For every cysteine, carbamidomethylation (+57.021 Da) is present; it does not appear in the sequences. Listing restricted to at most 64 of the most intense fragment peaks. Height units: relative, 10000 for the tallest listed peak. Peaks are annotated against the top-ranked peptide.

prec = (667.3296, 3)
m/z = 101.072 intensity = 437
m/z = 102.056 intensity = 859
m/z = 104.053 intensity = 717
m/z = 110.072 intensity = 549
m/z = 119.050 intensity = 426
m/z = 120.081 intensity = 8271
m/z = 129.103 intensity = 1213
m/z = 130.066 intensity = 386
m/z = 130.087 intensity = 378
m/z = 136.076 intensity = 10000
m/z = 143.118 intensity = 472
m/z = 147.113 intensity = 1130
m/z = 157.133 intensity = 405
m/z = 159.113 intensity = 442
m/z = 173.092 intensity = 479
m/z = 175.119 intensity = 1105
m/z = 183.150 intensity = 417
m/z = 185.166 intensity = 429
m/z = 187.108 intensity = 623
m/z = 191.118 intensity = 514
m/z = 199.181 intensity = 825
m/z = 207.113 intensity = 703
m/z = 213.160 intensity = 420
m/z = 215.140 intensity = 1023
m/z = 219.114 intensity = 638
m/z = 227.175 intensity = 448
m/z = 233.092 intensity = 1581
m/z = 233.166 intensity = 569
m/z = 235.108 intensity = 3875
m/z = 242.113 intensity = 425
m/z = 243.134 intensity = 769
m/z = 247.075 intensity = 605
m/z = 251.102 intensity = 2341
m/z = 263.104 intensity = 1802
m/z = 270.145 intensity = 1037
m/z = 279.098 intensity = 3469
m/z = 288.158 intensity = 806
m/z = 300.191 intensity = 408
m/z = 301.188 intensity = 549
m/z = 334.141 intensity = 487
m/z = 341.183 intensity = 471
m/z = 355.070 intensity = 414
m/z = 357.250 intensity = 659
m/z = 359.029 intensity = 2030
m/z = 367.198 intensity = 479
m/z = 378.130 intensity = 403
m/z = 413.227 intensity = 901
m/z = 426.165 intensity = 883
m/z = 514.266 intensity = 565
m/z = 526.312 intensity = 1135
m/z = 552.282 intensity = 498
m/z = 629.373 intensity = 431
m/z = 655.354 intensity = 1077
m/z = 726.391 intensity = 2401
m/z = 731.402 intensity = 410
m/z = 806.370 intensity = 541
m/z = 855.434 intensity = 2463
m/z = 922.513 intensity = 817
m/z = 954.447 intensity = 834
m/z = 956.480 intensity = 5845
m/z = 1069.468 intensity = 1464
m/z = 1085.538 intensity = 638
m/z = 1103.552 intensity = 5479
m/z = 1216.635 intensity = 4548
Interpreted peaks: 175.12 (y1) | 413.23 (y3) | 526.31 (y4) | 655.35 (y5) | 726.39 (y6) | 855.43 (y7) | 956.48 (y8) | 1103.55 (y9) | 552.28 (y9^2) | 1216.64 (y10) | 279.10 (b2) | 426.17 (b3) | 1085.54 (y9-H2O) | 251.10 (a2) | 159.11 (internal-SV-CO) | 173.09 (internal-AT) | 185.17 (internal-VL-CO) | 187.11 (internal-SV) | 191.12 (internal-FA-CO) | 213.16 (internal-VL) | 215.14 (internal-EL-CO) | 219.11 (internal-FA) | 235.11 (internal-DF-CO) | 243.13 (internal-EL) | 263.10 (internal-DF) | 270.15 (internal-TSV-H2O) | 288.16 (internal-TSV) | 300.19 (internal-SVL) | 334.14 (internal-DFA) | 102.06 (immonium E) | 110.07 (immonium H) | 120.08 (immonium F) | 136.08 (immonium Y)
Likeliest peptide: YDFATSVLFTEAELHTR
Chance of being right: 99%
Chemical formula: C91H134N22O29 | Precursor error: -0.9 ppm | Explained intensity: 76% | Bond coverage: 11 of 16 | Source protein: Hypoxanthine-guanine phosphoribosyltransferase (HGPRT, Q07010) | Species: Trypanosoma brucei | Measured neutral mass: 1998.967 Da | Order not fixed by the main ion series: Y1-D2, A4-V7, H15-T16

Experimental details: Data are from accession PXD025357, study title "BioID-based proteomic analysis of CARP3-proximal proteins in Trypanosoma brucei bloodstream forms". The origin of the sample is Trypanosoma brucei. Digestion protease: trypsin. Mass spectrometer used: Q Exactive. Peaks come from MaxQuant's processed lists, in which most multiply charged fragments are given as 1+.